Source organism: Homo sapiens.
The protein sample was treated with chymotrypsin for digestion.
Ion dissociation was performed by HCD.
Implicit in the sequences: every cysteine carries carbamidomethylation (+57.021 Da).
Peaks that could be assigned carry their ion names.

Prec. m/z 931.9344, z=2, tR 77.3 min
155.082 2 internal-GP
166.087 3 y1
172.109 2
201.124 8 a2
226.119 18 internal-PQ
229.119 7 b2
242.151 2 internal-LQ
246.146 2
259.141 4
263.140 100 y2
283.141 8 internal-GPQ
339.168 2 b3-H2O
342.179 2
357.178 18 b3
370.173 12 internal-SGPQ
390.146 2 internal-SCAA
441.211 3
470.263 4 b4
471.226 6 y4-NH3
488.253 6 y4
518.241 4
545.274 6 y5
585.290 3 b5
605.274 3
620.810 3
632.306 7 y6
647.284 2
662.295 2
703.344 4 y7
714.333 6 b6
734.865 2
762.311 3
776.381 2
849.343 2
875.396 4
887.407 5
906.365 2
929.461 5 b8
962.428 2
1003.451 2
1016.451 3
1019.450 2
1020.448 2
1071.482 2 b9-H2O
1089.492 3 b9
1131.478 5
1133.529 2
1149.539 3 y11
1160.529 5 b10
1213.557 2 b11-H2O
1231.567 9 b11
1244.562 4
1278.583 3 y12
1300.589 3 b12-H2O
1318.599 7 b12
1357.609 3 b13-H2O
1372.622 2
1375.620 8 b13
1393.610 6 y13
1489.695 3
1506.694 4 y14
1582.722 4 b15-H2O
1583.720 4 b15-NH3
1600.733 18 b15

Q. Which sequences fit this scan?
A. DLQLDEKSCAASGPQPF - 99%

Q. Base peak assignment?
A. Assignment for m/z 263.140: y2, i.e. the last 2 residues (PF), charge 1+.

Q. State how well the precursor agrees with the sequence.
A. Since the calculated m/z is 931.9331, the error works out to +1.4 ppm.

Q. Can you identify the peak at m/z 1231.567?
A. m/z 1231.567 = b11; the first 11 residues (DLQLDEKSCAA), charge 1+.